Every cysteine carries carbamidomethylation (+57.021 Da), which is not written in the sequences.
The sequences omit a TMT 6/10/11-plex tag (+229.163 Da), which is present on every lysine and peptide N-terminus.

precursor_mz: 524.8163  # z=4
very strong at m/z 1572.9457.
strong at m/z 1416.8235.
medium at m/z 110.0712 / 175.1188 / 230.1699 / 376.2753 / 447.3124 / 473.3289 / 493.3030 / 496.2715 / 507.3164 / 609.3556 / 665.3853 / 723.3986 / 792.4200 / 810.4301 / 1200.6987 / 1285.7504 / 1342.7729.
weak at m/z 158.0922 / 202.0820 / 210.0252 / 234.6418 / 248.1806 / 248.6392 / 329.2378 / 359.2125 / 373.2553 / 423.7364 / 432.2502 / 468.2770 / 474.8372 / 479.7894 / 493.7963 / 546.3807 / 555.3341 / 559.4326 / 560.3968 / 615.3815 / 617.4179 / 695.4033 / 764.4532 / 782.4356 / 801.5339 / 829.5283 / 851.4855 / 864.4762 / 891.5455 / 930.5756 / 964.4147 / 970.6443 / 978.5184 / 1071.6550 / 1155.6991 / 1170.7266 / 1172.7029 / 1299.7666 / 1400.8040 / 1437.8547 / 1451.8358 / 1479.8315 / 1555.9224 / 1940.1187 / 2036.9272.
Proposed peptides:
* AQLAKAEDGHAVAK - 0.99
Chemical formula: C84[13C]12H161N22[15N]3O26; Precursor error: +0.1 ppm; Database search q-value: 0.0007; Protein: Lamin-B2 (LMNB2, Q03252); Protein positions: 182-195; Taxon: Homo sapiens
Fragment assignments: 110.0712 imm(H), 230.1699 intact tag, 376.2753 y1+, 447.3124 y2+, 546.3807 y3+, 617.4179 y4+, 970.6443 b5+, 1170.7266 b7+, 1285.7504 b8+, 1342.7729 b9+, 1451.8358 a10+, 1479.8315 b10+

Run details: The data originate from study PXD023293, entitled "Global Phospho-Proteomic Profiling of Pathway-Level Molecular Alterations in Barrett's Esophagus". Sample species: Homo sapiens. The proteins were cleaved with trypsin. The instrument was Q Exactive HF-X. Note that fragments of known charge are reported as if singly charged.